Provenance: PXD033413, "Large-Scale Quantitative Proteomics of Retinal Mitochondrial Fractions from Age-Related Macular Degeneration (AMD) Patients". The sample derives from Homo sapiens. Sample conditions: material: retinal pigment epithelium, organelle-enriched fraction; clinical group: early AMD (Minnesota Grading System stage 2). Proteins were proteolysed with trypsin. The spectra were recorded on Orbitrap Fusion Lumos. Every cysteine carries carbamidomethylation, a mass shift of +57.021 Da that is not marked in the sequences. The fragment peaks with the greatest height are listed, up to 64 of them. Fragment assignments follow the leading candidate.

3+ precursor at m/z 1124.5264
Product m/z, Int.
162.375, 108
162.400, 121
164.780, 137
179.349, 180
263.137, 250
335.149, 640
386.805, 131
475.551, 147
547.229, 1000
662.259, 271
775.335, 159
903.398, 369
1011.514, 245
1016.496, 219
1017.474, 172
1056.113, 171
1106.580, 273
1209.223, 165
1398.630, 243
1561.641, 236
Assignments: 335.149 [y2], 547.229 [y4], 662.259 [y5], 775.335 [y6], 903.398 [y7], 1016.496 [y8]
Putative peptide: ELGFSSNLLCSSCDLLGQFNLLQLDPDCR (uncertain, 60%)
Precursor neutral mass: 3370.557 Da